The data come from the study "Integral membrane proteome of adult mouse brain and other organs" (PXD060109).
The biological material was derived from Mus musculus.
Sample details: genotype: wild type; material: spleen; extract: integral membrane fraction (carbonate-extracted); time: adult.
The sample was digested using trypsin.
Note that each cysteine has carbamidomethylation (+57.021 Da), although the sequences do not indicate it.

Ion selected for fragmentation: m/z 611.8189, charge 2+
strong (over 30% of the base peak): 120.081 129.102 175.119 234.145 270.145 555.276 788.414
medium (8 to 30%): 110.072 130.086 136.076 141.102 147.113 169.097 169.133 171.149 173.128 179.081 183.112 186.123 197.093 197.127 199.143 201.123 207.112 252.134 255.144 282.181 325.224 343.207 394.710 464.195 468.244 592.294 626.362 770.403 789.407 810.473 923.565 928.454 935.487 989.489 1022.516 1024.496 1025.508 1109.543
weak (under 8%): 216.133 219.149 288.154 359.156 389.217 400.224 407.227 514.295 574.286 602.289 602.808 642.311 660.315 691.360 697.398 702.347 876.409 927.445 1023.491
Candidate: ISSFPVKDDSK
Estimated confidence: 0.99
Modified residues: none | Monoisotopic mass: 1221.6241 Da | Explained intensity: 60% | Backbone bonds with an ion: 9 of 10 | Source protein: CD209 antigen-like protein B (Cd209b, Q8CJ91) | Order taken from the database: none
Ion assignments:
120.08  immonium F
129.10  y1-H2O+
130.09  y1-NH3+
147.11  y1+
169.13  int PV-CO
173.13  a2+
183.11  b2-H2O+
197.13  int PV
201.12  b2+
216.13  y2-H2O+
234.15  y2+
270.15  b3-H2O+
288.15  b3+
325.22  int PVK
359.16  int KDD
394.71  y7++
464.20  y4+
468.24  y8++
555.28  y10++
574.29  y5-H2O+
592.29  y5+
602.81  precursor-H2O++
642.31  int PVKDDS
691.36  y6+
770.40  y7-H2O+
788.41  y7+
935.49  y8+
989.49  b9+
1022.52  y9+
1109.54  y10+